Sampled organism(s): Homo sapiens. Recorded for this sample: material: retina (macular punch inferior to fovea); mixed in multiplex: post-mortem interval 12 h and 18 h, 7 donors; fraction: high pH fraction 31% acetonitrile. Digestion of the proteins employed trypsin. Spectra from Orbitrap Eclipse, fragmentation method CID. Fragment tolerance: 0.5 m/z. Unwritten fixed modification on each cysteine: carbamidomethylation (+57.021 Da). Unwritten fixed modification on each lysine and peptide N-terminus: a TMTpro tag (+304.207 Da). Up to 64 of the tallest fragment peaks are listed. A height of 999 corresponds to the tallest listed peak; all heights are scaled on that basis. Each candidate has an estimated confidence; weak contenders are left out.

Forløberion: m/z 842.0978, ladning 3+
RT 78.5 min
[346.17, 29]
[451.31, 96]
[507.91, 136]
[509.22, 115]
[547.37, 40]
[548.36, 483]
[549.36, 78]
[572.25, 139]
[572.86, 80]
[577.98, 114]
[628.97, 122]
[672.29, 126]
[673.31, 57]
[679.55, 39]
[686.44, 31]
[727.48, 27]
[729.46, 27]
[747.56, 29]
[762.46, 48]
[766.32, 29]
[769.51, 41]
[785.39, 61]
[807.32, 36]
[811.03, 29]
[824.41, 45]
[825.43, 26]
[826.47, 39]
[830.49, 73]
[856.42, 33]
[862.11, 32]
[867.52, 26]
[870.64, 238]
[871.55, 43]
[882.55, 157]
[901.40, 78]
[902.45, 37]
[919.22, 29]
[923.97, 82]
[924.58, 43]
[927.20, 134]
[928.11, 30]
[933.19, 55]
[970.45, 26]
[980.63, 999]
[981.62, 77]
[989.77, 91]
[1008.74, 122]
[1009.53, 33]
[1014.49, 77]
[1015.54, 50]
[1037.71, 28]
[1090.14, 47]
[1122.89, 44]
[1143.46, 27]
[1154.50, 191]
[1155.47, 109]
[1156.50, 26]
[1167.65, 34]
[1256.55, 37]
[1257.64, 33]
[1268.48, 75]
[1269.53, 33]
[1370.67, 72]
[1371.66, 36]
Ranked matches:
1) FYSQAIELNPSNAIYYGNR (secure, 99%)
Formula: C109[13C]7H171N27[15N]2O34
Calculated mass: 2523.2719 Da
Error: -0.1 ppm
Matched intensity: 46%
Organism: Homo sapiens
Measured neutral mass: 2523.272 Da
Labelled peaks:
* 870.64 = b13++
* 1154.50 = y10
* 572.25 = b7++
* 507.91 = b6++
* 927.20 = b14++
* 672.29 = y5
* 1008.74 = b15++
* 628.97 = b8++
* 509.22 = y4
* 577.98 = y10++
* 1155.47 = y10 13C
* 451.31 = b5++
* 901.40 = b5
* 1014.49 = b6
* 1268.48 = y11
* 830.49 = b4
* 1370.67 = b9
* 785.39 = y6
* 673.31 = y5 13C
* 1015.54 = b6 13C
* 1090.14 = b16++
* 902.45 = b5 13C
* 1256.55 = b8
* 1371.66 = b9 13C
* 856.42 = y7
* 1257.64 = b8 13C
* 1269.53 = y11 13C
* 346.17 = y3
* 1143.46 = b7
* 970.45 = y8